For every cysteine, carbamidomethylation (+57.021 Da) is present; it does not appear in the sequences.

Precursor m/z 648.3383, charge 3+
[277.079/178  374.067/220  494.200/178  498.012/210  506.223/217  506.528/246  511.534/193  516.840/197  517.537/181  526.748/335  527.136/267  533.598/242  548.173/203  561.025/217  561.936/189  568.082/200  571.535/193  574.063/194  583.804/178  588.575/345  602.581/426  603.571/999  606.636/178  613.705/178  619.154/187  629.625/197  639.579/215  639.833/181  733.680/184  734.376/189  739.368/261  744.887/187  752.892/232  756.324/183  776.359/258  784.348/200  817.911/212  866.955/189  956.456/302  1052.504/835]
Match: PIVEPEILPDGDHDLKR
Assignment confidence: 0.45
Marked peaks: 639.833 [y11 2+]; 752.892 [y13 2+]; 866.955 [y15 2+]; 1052.504 [y9]

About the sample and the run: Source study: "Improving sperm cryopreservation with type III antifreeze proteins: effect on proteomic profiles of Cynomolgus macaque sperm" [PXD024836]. The sample: organism: Macaca fascicularis; material: sperm. Enzymatic digestion was performed using trypsin. Instrument for these spectra: timsTOF Pro.